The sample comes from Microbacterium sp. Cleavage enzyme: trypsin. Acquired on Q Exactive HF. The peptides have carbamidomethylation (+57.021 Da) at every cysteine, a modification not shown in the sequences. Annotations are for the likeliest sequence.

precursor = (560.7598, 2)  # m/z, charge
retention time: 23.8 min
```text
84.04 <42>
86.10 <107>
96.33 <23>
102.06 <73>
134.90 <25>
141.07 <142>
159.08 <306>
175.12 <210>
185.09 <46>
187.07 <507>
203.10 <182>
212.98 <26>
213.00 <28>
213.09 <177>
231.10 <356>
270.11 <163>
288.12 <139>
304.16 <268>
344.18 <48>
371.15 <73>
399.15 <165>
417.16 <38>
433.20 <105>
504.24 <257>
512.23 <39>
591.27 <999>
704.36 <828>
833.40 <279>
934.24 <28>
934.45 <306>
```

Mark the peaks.
175.12 is y1 | 304.16 is y2 | 433.20 is y3 | 504.24 is y4 | 591.27 is y5 | 704.36 is y6 | 833.40 is y7 | 934.45 is y8 | 187.07 is b2 | 288.12 is b3 | 417.16 is b4 | 270.11 is b3-H2O | 399.15 is b4-H2O | 512.23 is b5-H2O | 159.08 is a2 | 203.10 is int(ET-CO) | 213.09 is int(ET-H2O) | 231.10 is int(ET) | 344.18 is int(TEL) | 84.04 is imm(E-H2O) | 86.10 is imm(L/I) | 102.06 is imm(E)

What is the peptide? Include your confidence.
1. GETELSAEER [0.99]

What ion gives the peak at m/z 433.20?
The ion y3 accounts for m/z 433.20: the last 3 residues (EER), charge 1+.

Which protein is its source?
DNA-directed RNA polymerase subunit beta (rpoB, A0A2T7WJE0, Microbacterium testaceum), residues 800 to 809 (not unique: other genes encoding it, 2).

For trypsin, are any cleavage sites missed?
Zero.

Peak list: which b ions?
b2, b3 and b4.